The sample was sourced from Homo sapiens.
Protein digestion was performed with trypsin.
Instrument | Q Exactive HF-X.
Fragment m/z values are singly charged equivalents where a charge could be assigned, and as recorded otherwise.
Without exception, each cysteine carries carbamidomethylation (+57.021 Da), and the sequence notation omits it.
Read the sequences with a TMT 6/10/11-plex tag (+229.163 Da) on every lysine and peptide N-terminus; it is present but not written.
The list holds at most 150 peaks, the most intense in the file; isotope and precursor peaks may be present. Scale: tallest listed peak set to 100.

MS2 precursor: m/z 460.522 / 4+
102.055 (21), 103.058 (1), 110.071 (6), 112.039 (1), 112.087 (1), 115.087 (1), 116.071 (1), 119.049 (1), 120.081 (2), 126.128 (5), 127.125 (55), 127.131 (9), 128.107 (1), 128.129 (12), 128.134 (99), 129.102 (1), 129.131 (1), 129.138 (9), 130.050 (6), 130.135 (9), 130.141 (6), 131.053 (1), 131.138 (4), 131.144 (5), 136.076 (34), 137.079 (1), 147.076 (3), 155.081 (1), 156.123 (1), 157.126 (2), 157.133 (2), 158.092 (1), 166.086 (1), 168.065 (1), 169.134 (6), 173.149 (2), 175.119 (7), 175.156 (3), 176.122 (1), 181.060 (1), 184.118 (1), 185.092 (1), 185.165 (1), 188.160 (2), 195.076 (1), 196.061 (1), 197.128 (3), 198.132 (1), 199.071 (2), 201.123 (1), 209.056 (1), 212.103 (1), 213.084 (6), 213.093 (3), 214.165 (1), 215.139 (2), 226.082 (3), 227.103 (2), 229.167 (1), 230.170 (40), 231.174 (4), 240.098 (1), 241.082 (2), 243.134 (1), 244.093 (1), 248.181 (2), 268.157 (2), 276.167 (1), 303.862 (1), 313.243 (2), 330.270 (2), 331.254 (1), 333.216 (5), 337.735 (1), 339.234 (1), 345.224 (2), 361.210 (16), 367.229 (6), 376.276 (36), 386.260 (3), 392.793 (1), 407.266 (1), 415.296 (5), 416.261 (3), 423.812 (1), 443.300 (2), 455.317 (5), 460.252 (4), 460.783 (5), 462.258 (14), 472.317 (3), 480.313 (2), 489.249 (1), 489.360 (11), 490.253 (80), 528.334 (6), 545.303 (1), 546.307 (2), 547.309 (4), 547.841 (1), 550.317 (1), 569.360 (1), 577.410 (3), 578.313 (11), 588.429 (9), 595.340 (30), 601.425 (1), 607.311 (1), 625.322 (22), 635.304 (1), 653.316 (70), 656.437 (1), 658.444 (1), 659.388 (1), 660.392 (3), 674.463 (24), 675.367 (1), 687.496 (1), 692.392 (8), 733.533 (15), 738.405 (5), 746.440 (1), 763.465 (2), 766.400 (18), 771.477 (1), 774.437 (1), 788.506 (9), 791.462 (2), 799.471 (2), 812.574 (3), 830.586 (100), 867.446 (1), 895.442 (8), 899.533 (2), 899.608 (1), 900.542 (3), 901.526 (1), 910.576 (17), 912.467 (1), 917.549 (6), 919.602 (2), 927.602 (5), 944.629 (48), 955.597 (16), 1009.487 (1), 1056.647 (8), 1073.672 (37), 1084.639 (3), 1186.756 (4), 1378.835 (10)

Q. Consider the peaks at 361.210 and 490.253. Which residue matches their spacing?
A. The match is glutamate (E): gap 129.043, residue mass 129.043.

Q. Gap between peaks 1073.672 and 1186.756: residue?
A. It works out to 113.084, which fits leucine or isoleucine (L/I) (residue mass 113.084).

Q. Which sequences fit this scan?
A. MEYLENPKK
Probability correct: 0.99
Other candidates: nothing close

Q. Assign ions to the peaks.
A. 830.586: y(3); 128.134: reporter ion; 490.253: b(2); 653.316: b(3); 127.125: reporter ion; 944.629: y(4); 230.170: intact tag; 1073.672: y(5); 376.276: y(1); 136.076: immonium Y; 625.322: a(3); 102.055: immonium E; 766.400: b(4); 361.210: b(1); 733.533: y(2); 462.258: a(2); 128.129: reporter ion; 129.138: reporter ion; 130.135: reporter ion; 127.131: reporter ion; 895.442: b(5); 1056.647: y(5)-NH3; 130.141: reporter ion; 528.334: y(5)-H2O(2+); 927.602: y(4)-NH3; 126.128: reporter ion; 738.405: a(4); 131.144: reporter ion; 333.216: a(1); 455.317: int PK; 131.138: reporter ion; 231.174: intact tag M+1; 1186.756: y(6); 226.082: int EN-H2O; 812.574: y(3)-H2O; 215.139: int LE-CO; 244.093: int EN; 137.079: immonium Y M+1; 635.304: b(3)-H2O; 243.134: int LE; 867.446: a(5); 103.058: immonium E M+1; 129.131: reporter ion; 1009.487: b(6); 569.360: int NPK; 212.103: int NP

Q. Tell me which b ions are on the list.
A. b1, b2, b3, b4, b5 and b6.

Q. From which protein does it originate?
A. Cytochrome c (CYCS, P99999), residues 66 to 74; the same sequence is also encoded elsewhere (other genes: 2).

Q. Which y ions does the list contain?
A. y1, y2, y3, y4, y5 and y6.